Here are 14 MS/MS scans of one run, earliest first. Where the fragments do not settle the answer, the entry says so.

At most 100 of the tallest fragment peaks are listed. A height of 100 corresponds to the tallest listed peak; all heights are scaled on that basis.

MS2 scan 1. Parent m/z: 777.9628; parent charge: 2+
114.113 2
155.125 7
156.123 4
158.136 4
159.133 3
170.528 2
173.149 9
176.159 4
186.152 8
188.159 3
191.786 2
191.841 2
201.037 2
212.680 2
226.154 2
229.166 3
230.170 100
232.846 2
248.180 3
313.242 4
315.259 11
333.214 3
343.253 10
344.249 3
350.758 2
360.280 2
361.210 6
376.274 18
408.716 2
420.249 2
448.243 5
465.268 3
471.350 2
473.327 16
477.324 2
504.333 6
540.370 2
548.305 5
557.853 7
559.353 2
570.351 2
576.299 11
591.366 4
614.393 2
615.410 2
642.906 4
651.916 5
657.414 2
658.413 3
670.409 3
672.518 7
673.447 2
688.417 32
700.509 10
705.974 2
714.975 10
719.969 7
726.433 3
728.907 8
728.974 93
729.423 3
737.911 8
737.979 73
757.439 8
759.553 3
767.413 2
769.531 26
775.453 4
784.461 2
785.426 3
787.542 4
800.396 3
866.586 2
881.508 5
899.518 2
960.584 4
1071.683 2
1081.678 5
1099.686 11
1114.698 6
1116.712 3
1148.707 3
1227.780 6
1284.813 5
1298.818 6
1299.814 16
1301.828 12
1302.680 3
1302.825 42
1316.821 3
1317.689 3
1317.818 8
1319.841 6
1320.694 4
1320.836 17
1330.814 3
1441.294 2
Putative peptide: [TMT6plex]-LK[TMT6plex]S[Phospho]PSQK[TMT6plex] 99%
Chemical formula: C58[13C]12H123N13[15N]3O20P | Intensity explained: 43% | Protein's organism: Homo sapiens | Observed mass: 1553.911 Da
Ions assigned:
- y1, 376.274
- y2, 504.333
- y3, 591.366
- y4, 688.417
- b1, 343.253
- b2, 700.509
- y4-H2O, 670.409
- y5-H3PO4, 757.439
- y6-H3PO4, 1114.698
- y6-H3PO4²⁺, 557.853
- b3-H3PO4, 769.531
- b4-H3PO4, 866.586
- b6-H3PO4, 1081.678
- a1, 315.259
- a2, 672.518
- precursor-H3PO4²⁺, 728.974
- intact tag, 230.170

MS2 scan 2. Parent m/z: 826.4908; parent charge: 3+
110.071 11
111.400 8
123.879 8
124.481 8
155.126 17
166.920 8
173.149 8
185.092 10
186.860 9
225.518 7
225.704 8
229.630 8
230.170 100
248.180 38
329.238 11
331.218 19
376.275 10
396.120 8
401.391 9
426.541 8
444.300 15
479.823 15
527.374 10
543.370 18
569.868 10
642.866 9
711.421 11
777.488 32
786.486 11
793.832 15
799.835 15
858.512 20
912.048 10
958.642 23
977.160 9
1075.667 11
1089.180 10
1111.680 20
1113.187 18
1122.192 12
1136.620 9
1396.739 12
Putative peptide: [TMT6plex]-TLVLSDK[TMT6plex]HS[Phospho]PQK[TMT6plex]K[TMT6plex] 98%
Chemical formula: C97[13C]16H194N23[15N]4O31P | Intensity explained: 39% | Protein's organism: Homo sapiens | Observed mass: 2476.451 Da
Ions assigned:
- y1, 376.275
- y4, 958.642
- y4²⁺, 479.823
- b1, 331.218
- b2, 444.300
- b3, 543.370
- b6, 858.512
- precursor-H3PO4³⁺, 793.832
- immonium H, 110.071
- intact tag, 230.170

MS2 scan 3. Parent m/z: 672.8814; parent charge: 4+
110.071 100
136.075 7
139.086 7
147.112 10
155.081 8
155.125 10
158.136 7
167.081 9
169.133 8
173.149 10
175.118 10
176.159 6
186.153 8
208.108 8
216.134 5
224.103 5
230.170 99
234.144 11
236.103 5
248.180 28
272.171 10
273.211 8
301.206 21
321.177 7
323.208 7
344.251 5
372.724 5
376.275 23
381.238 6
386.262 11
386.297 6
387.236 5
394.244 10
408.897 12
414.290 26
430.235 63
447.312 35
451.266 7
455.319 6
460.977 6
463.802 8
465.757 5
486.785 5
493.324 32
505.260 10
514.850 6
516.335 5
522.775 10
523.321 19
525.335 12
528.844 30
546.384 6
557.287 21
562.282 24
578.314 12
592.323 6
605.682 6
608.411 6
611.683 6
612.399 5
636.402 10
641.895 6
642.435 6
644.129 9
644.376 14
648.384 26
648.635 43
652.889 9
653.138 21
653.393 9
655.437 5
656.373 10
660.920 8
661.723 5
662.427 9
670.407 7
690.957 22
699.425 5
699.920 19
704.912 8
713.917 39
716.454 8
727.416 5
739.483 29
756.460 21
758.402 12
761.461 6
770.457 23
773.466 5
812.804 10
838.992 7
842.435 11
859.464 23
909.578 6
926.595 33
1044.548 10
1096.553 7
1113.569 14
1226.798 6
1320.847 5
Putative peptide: [TMT6plex]-RVGMADANS[Phospho]PPK[TMT6plex]PLSK[TMT6plex]PR 99%
Chemical formula: C106[13C]12H202N30[15N]3O33PS | Intensity explained: 38% | Protein's organism: Homo sapiens | Observed mass: 2687.496 Da
Ions assigned:
- y1, 175.118
- y2, 272.171
- y4, 716.454
- y6, 926.595
- y6²⁺, 463.802
- y7²⁺, 642.435
- y8²⁺, 690.957
- y8³⁺, 460.977
- y9²⁺, 739.483
- y9³⁺, 493.324
- b5²⁺, 372.724
- b6, 859.464
- b6²⁺, 430.235
- b7²⁺, 465.757
- b8, 1044.548
- b8²⁺, 522.775
- y3-NH3, 612.399
- y6-NH3, 909.578
- b3-NH3, 525.335
- b4-NH3, 656.373
- b5-NH3, 727.416
- b6-NH3, 842.435
- b9-H3PO4, 1113.569
- b9-H3PO4²⁺, 557.287
- precursor-H3PO4⁴⁺, 648.384
- internal-K[TMT6plex]PLS, 655.437
- intact tag, 230.170
- precursor-H3PO4⁴⁺ isotope, 648.635

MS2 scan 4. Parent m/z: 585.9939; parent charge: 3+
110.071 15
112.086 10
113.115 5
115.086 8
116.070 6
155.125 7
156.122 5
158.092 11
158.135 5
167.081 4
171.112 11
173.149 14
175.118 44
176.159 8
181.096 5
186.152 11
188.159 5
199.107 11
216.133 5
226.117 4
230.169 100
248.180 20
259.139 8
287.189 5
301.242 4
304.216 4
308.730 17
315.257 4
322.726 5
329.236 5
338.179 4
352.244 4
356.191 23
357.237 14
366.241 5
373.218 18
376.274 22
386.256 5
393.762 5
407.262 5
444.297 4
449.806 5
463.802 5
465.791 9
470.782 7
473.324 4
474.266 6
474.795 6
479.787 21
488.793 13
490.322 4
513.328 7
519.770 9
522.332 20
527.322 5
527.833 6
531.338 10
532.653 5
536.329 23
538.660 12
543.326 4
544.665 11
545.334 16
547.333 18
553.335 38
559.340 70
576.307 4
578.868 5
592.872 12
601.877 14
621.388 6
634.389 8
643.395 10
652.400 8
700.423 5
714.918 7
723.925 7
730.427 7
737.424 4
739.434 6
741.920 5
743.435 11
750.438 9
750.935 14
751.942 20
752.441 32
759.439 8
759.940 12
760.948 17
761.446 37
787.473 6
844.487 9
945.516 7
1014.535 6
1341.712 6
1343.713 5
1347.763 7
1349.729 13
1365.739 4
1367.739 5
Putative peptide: [TMT6plex]-GK[TMT6plex]S[Phospho]TGSLLTPTR 80%; else [TMT6plex]-GK[TMT6plex]ST[Phospho]GSLLTPTR 10%
The doubt is over which residue is modified.
Protein's organism: Homo sapiens | Observed mass: 1754.960 Da
Ions assigned (best match):
- y1, 175.118
- y3, 373.218
- y4, 474.266
- y6, 700.423
- y7, 787.473
- y8, 844.487
- b1, 287.189
- b2²⁺, 322.726
- y1-NH3, 158.092
- y2-NH3, 259.139
- y3-NH3, 356.191
- b3-H3PO4²⁺, 357.237
- b6-H3PO4²⁺, 479.787
- b6-H2O²⁺, 519.770
- b7-H3PO4²⁺, 536.329
- b7-H2O²⁺, 576.307
- b8-H3PO4²⁺, 592.872
- b9-H2O, 1365.739
- b9-H3PO4²⁺, 643.395
- precursor-H3PO4³⁺, 553.335
- immonium R-NH3, 112.086
- intact tag, 230.169

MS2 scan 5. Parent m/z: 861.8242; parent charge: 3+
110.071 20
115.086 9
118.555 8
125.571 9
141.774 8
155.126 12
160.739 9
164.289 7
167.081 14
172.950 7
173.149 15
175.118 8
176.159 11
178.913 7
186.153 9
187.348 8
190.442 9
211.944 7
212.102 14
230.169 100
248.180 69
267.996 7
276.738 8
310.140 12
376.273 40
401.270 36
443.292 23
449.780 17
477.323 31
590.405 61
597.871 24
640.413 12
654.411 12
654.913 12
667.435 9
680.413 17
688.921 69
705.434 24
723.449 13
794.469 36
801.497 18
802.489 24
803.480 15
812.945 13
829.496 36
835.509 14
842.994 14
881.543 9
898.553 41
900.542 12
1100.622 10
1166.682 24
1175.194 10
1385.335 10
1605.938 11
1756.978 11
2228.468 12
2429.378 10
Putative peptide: [TMT6plex]-GRPPAEK[TMT6plex]LS[Phospho]PNPPNLTK[TMT6plex] 99%
Chemical formula: C104[13C]12H195N27[15N]3O33P | Intensity explained: 45% | Protein's organism: Homo sapiens | Observed mass: 2582.451 Da
Ions assigned:
- y1, 376.273
- y2, 477.323
- y3, 590.405
- y5, 801.497
- y6, 898.553
- y6²⁺, 449.780
- b2, 443.292
- b7²⁺, 597.871
- b8²⁺, 654.411
- b9-H3PO4²⁺, 688.921
- b11-H3PO4²⁺, 794.469
- b12-H3PO4²⁺, 842.994
- intact tag, 230.169
- b8²⁺ isotope, 654.913

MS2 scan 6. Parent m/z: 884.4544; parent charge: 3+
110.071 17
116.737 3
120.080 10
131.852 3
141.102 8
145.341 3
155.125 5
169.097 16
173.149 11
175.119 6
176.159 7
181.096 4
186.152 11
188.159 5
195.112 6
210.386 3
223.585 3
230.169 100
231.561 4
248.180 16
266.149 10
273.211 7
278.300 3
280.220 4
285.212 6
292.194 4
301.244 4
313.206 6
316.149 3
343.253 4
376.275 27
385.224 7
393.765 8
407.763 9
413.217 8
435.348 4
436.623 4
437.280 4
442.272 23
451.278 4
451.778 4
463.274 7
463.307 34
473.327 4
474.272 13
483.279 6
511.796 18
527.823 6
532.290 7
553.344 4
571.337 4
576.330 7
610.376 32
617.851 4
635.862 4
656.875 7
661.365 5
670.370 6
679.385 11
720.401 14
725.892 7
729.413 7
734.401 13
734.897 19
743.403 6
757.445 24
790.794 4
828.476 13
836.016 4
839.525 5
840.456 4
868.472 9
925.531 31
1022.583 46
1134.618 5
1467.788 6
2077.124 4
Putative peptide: [TMT6plex]-M[Oxidation]GSK[TMT6plex]S[Phospho]PGNTSQPPAFFSK[TMT6plex] 60%; else [TMT6plex]-M[Oxidation]GSK[TMT6plex]SPGNT[Phospho]SQPPAFFSK[TMT6plex] 10%; else [TMT6plex]-M[Oxidation]GSK[TMT6plex]SPGNTS[Phospho]QPPAFFSK[TMT6plex] 10%; else [TMT6plex]-M[Oxidation]GS[Phospho]K[TMT6plex]SPGNTSQPPAFFSK[TMT6plex] 5%
The doubt is over which residue is modified.
Protein's organism: Homo sapiens | Observed mass: 2650.341 Da
Ions assigned (best match):
- y1, 376.275
- y2, 463.307
- y3, 610.376
- y4, 757.445
- y5, 828.476
- y6, 925.531
- y6²⁺, 463.274
- y7, 1022.583
- y7²⁺, 511.796
- b5-H3PO4²⁺, 474.272
- internal-PPA, 266.149
- internal-PPAF, 413.217
- immonium F, 120.080
- intact tag, 230.169

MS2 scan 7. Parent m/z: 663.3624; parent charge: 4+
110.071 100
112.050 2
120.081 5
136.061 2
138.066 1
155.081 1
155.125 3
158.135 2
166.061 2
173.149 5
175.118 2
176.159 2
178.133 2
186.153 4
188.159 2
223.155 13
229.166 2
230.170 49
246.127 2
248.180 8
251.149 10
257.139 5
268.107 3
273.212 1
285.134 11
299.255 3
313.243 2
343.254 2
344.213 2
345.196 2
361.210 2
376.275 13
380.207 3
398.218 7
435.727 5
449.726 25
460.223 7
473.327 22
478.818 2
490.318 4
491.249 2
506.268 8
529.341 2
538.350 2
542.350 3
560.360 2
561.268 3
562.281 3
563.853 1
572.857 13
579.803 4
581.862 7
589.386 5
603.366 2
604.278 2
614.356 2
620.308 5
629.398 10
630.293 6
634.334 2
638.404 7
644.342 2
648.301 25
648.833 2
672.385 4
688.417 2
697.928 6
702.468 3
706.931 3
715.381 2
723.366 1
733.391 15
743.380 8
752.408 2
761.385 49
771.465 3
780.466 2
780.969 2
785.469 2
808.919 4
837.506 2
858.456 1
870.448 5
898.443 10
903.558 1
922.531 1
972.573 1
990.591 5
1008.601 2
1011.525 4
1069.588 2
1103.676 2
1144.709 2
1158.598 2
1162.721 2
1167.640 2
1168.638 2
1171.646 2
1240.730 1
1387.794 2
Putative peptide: [TMT6plex]-DDTSLHLFHISTGK[TMT6plex]S[Phospho]PK[TMT6plex] 40%; else [TMT6plex]-DDTSLHLFHIST[Phospho]GK[TMT6plex]SPK[TMT6plex] 35%; else [TMT6plex]-DDTSLHLFHIS[Phospho]TGK[TMT6plex]SPK[TMT6plex] 20%
The doubt is over which residue is modified.
Protein's organism: Homo sapiens | Observed mass: 2649.420 Da
Ions assigned (best match):
- y1, 376.275
- y2, 473.327
- b1, 345.196
- b2, 460.223
- b3, 561.268
- b4, 648.301
- b5, 761.385
- b6, 898.443
- b6²⁺, 449.726
- b7, 1011.525
- b7²⁺, 506.268
- b8, 1158.598
- b8²⁺, 579.803
- y3-H3PO4, 542.350
- y5-H3PO4²⁺, 478.818
- y6-H3PO4²⁺, 529.341
- y7-H3PO4, 1144.709
- y7-H3PO4²⁺, 572.857
- y8-H3PO4²⁺, 629.398
- y9-H3PO4²⁺, 697.928
- y10-H3PO4²⁺, 771.465
- b4-H2O, 630.293
- b5-H2O, 743.380
- a4, 620.308
- a5, 733.391
- a6, 870.448
- internal-LH-CO, 223.155
- internal-LH, 251.149
- internal-FH-CO, 257.139
- internal-FH, 285.134
- internal-HLF, 398.218
- internal-STGK[TMT6plex], 603.366
- immonium H, 110.071
- immonium F, 120.081
- intact tag, 230.170

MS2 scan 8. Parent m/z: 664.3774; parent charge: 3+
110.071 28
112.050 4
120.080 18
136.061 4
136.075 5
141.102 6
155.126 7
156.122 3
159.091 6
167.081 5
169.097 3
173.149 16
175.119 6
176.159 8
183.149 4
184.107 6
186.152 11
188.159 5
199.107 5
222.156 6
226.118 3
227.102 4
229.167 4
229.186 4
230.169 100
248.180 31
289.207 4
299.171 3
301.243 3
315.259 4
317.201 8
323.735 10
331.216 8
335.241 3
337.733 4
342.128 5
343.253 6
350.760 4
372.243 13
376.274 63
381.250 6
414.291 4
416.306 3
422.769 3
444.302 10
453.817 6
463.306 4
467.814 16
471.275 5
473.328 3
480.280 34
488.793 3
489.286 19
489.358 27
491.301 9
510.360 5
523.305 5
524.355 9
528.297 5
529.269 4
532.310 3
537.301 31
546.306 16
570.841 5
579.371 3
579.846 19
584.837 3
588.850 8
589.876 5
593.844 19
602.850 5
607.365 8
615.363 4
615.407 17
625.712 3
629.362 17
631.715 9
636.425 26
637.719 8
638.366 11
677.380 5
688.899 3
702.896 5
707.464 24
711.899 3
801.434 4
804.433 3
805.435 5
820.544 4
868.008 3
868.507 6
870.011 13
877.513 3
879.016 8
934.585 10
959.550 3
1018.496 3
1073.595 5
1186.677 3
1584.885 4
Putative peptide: [TMT6plex]-SK[TMT6plex]S[Phospho]TDNLAFLK[TMT6plex] 65%; else [TMT6plex]-SK[TMT6plex]ST[Phospho]DNLAFLK[TMT6plex] 30%
The doubt is over which residue is modified.
Protein's organism: Homo sapiens | Observed mass: 1990.110 Da
Ions assigned (best match):
- y1, 376.274
- y2, 489.358
- y3, 636.425
- y4, 707.464
- y5, 820.544
- y6, 934.585
- b1, 317.201
- b2²⁺, 337.733
- b5²⁺, 529.269
- b3-H3PO4²⁺, 372.243
- b4-H3PO4²⁺, 422.769
- b5-H3PO4, 959.550
- b5-H3PO4²⁺, 480.280
- b6-H3PO4, 1073.595
- b6-H3PO4²⁺, 537.301
- b7-H3PO4, 1186.677
- b7-H3PO4²⁺, 593.844
- b8-H3PO4²⁺, 629.362
- b9-H3PO4²⁺, 702.896
- a1, 289.207
- precursor-H3PO4³⁺, 631.715
- internal-NLA, 299.171
- immonium F, 120.080
- intact tag, 230.169

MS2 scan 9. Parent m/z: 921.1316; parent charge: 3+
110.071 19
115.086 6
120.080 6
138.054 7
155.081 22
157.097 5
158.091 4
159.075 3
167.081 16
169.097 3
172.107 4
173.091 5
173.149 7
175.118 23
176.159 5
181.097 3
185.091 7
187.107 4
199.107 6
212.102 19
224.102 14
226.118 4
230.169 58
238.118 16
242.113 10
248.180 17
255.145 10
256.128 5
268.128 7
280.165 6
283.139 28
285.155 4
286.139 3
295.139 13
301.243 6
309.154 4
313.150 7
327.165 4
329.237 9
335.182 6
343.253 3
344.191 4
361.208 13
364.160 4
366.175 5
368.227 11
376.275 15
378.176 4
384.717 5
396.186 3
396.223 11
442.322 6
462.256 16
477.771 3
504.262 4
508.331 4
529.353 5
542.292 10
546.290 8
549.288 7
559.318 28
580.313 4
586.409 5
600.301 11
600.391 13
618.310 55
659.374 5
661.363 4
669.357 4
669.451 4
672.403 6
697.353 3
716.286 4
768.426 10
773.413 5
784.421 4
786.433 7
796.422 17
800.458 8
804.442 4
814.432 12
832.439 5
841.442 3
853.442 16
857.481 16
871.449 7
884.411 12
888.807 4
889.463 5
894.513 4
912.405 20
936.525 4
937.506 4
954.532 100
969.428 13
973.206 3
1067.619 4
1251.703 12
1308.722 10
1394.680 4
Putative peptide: [TMT6plex]-MTSS[Phospho]PVGPGTASAGPSLPGGALPTSVR 98%
Chemical formula: C112[13C]4H195N31[15N]O41PS | Intensity explained: 59% | Protein's organism: Homo sapiens | Observed mass: 2760.373 Da
Ions assigned:
- y1, 175.118
- y5, 559.318
- y5²⁺, 280.165
- y6, 672.403
- y8, 800.458
- y9, 857.481
- y10, 954.532
- y10²⁺, 477.771
- y11, 1067.619
- y13, 1251.703
- y14, 1308.722
- b1, 361.208
- b2, 462.256
- b3, 549.288
- b4, 716.286
- b6, 912.405
- b7, 969.428
- y1-NH3, 158.091
- y3-NH3, 344.191
- y3-H2O²⁺, 172.107
- y5-NH3, 542.292
- y10-H2O, 936.525
- y10-NH3, 937.506
- b4-H3PO4, 618.310
- b6-H3PO4, 814.432
- b7-H3PO4, 871.449
- a6, 884.411
- internal-GPG, 212.102
- internal-GPS-H2O, 224.102
- internal-AGP, 226.118
- internal-PGT-H2O, 238.118
- internal-GPS, 242.113
- internal-PGT, 256.128
- internal-PTS-H2O, 268.128
- internal-PGGA, 283.139
- internal-PTS, 286.139
- internal-GPGT, 313.150
- internal-PGTA, 327.165
- internal-PGGAL, 396.223
- intact tag, 230.169

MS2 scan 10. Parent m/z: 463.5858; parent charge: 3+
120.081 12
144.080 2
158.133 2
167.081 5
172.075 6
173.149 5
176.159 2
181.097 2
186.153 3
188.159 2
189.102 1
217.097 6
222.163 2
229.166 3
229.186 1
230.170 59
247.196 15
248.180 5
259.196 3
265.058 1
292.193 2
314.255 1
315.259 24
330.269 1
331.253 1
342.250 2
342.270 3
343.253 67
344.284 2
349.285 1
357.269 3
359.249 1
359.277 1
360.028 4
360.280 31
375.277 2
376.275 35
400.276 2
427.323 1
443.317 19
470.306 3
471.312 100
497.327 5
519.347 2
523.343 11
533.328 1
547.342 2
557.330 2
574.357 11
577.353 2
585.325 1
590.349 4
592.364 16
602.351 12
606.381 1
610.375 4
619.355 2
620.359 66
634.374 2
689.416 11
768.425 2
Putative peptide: [TMT6plex]-LQMPS[Phospho]FK[TMT6plex] 99%
Chemical formula: C55[13C]8H104N11[15N]2O17PS | Intensity explained: 64% | Protein's organism: Homo sapiens | Observed mass: 1387.736 Da
Ions assigned:
- y1, 376.275
- y2, 523.343
- b1, 343.253
- b2, 471.312
- b3, 602.351
- y1-NH3, 359.249
- y3-H3PO4, 592.364
- y4-H3PO4, 689.416
- b3-NH3, 585.325
- b5-H3PO4, 768.425
- a1, 315.259
- a2, 443.317
- a3, 574.357
- internal-PS[Phospho], 265.058
- immonium F, 120.081
- intact tag, 230.170

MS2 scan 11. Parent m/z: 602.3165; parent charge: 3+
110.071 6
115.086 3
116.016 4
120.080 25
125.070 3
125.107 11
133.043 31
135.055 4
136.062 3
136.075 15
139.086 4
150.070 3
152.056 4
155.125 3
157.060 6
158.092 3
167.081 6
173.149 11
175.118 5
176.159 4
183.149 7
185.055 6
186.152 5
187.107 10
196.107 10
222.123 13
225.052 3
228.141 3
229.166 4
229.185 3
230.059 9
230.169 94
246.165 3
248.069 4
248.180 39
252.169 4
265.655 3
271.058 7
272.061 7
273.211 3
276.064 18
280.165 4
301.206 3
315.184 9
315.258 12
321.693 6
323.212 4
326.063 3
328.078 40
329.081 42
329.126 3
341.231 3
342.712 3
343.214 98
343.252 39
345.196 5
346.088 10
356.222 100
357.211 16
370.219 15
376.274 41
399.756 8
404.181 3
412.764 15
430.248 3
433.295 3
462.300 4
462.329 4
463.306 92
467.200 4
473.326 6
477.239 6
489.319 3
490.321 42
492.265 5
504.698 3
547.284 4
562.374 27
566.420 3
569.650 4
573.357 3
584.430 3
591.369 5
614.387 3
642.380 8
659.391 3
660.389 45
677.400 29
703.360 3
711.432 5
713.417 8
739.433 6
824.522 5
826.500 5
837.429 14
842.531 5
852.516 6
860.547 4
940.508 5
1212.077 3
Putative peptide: [TMT6plex]-LFTS[Phospho]PLC[Carbamidomethyl]DVSK[TMT6plex] 99%
Chemical formula: C72[13C]8H132N15[15N]2O25PS | Intensity explained: 40% | Protein's organism: Homo sapiens | Observed mass: 1803.928 Da
Ions assigned:
- y1, 376.274
- y2, 463.306
- y3, 562.374
- y4, 677.400
- y5, 837.429
- b1, 343.252
- b2, 490.321
- b3, 591.369
- y4-H2O, 659.391
- b3-H2O, 573.357
- b4-H3PO4, 660.389
- a1, 315.258
- a2, 462.329
- precursor-H3PO4³⁺, 569.650
- immonium F, 120.080
- immonium C(cam), 133.043
- intact tag, 230.169

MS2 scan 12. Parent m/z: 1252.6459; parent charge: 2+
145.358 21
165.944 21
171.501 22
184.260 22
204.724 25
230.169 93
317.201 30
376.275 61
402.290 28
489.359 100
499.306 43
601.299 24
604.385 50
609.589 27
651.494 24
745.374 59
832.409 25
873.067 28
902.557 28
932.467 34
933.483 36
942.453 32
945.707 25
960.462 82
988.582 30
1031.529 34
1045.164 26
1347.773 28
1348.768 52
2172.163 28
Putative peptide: [TMT6plex]-SLS[Phospho]MDSQVPVYSPSIDLK[TMT6plex] 95%
Chemical formula: C102[13C]8H181N22[15N]2O37PS | Intensity explained: 55% | Protein's organism: Homo sapiens | Observed mass: 2503.277 Da
Ions assigned:
- y1, 376.275
- y2, 489.359
- y3, 604.385
- y7, 988.582
- y10, 1347.773
- b1, 317.201
- b3-H3PO4, 499.306
- b5-H3PO4, 745.374
- b6-H3PO4, 832.409
- b7-H3PO4, 960.462
- a2, 402.290
- intact tag, 230.169

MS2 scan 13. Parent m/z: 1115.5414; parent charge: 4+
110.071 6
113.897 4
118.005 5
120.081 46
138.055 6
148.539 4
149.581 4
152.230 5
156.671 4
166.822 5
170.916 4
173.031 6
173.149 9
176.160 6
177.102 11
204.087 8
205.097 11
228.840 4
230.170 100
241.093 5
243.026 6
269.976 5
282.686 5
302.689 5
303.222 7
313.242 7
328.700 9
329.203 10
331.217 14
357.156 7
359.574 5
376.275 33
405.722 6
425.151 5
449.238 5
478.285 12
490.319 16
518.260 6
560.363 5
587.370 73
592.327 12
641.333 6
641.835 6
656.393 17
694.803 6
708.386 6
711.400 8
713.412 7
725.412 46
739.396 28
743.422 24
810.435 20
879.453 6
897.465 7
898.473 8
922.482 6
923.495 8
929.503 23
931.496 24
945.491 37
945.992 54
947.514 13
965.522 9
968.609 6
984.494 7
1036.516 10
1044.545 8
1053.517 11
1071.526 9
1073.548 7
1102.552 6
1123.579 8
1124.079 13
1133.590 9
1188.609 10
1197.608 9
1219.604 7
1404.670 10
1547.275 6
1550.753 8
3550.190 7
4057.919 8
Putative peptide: [TMT6plex]-TFGGFASSSFGEQK[TMT6plex]PTGTFSSGGGSVASQGFGFSS[Phospho]PNK[TMT6plex] 90%
Chemical formula: C187[13C]12H296N46[15N]3O65P | Intensity explained: 61% | Protein's organism: Homo sapiens | Observed mass: 4458.136 Da
Ions assigned:
- y1, 376.275
- y2, 490.319
- y3, 587.370
- b1, 331.217
- b2, 478.285
- b4, 592.327
- b5, 739.396
- b6, 810.435
- b7, 897.465
- b8, 984.494
- b9, 1071.526
- b12, 1404.670
- b14²⁺, 945.491
- b16²⁺, 1044.545
- b18²⁺, 1123.579
- y4-H3PO4, 656.393
- y4-H3PO4²⁺, 328.700
- y5-H3PO4, 743.422
- y7-H3PO4, 947.514
- b7-H2O, 879.453
- b9-H2O, 1053.517
- b19-NH3²⁺, 1188.609
- a1, 303.222
- a5, 711.400
- internal-FG-CO, 177.102
- internal-FG, 205.097
- immonium F, 120.081
- intact tag, 230.170
- b14²⁺ isotope, 945.992
- b18²⁺ isotope, 1124.079

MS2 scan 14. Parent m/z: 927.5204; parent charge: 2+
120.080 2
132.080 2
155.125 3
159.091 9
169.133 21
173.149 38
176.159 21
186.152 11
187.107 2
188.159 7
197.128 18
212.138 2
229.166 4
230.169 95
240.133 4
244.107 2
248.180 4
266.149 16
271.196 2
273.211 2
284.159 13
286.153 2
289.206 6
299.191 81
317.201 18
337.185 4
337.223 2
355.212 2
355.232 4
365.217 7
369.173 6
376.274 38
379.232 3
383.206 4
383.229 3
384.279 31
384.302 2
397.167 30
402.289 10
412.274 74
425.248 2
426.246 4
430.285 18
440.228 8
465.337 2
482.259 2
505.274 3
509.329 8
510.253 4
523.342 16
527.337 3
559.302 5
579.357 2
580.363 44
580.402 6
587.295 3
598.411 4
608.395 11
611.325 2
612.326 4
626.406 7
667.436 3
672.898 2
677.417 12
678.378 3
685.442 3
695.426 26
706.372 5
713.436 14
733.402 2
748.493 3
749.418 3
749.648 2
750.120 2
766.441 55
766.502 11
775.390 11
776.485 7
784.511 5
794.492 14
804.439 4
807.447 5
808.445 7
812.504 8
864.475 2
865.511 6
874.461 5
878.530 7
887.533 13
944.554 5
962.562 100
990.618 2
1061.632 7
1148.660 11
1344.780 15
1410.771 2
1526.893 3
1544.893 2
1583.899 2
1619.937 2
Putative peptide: [TMT6plex]-S[Phospho]LPVSVPVWGFK[TMT6plex] 99%
Chemical formula: C81[13C]8H139N16[15N]2O22P | Intensity explained: 61% | Protein's organism: Homo sapiens | Observed mass: 1853.026 Da
Ions assigned:
- y1, 376.274
- y2, 523.342
- y3, 580.363
- y4, 766.441
- y5, 865.511
- y6, 962.562
- y7, 1061.632
- y8, 1148.660
- y10, 1344.780
- y10²⁺, 672.898
- b1, 397.167
- b2, 510.253
- b4, 706.372
- y4-NH3, 749.418
- b2-H3PO4, 412.274
- b3-H3PO4, 509.329
- b4-H3PO4, 608.395
- b5-H3PO4, 695.426
- b5-H2O, 775.390
- b6-H3PO4, 794.492
- b6-H2O, 874.461
- b8-H3PO4, 990.618
- a1, 369.173
- a2, 482.259
- a4, 678.378
- precursor-H3PO4²⁺, 878.530
- internal-PV-CO, 169.133
- internal-VS, 187.107
- internal-PV, 197.128
- internal-WG, 244.107
- internal-PVS-H2O, 266.149
- internal-PVS, 284.159
- internal-VW, 286.153
- internal-PVW, 383.206
- internal-PVSV, 383.229
- internal-PVWG, 440.228
- internal-PVWGF, 587.295
- immonium F, 120.080
- immonium W, 159.091
- intact tag, 230.169

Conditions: Biological source: Homo sapiens. The proteins had been digested by trypsin. The instrument was Q Exactive.